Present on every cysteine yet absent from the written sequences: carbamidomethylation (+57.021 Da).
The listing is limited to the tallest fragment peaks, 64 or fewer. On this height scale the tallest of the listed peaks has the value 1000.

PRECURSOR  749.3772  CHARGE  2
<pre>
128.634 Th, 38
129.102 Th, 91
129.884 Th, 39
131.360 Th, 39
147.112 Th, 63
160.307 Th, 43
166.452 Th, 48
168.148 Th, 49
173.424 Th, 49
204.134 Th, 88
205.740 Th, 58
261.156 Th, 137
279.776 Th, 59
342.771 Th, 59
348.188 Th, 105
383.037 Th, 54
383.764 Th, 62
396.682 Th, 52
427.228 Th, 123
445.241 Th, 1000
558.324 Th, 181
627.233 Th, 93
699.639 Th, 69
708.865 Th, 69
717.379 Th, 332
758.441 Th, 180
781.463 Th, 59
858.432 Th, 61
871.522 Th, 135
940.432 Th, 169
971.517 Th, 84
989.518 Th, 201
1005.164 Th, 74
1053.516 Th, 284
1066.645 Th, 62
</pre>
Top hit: GM(ox)NNGHITVIPSGGK
Est. probability: 90%
Close rivals: GMNNGH(ox)ITVIPSGGK (confidence 10%)
The fragments leave the site open.
Modifications: oxidation on M2 | Formula: C62H104N20O21S | Monoisotopic mass: 1496.7406 Da | Intensity explained: 74% | Cleavages seen: 8 of 14 | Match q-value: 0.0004 | Species: Flavobacterium johnsoniae | Neutral mass: 1496.740 Da | Cleavage: one end was not made by the enzyme
Interpreted peaks (best match):
y5	445.24
precursor-CH4SO++	717.38
b10	1053.52
b10-CH4SO	989.52
y6	558.32
y8	758.44
b9	940.43
y3	261.16
y9	871.52
y5-H2O	427.23
y4	348.19
b6	627.23
y1-H2O	129.10
y2	204.13
y1	147.11

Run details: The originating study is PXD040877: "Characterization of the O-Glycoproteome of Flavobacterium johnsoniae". Organism of origin: Flavobacterium johnsoniae UW101. Sample conditions: strain: UW101; extract: SDS-PAGE gel bands, trypsin digest. The enzyme used for digestion was trypsin. The peptides were measured on Orbitrap Fusion Lumos.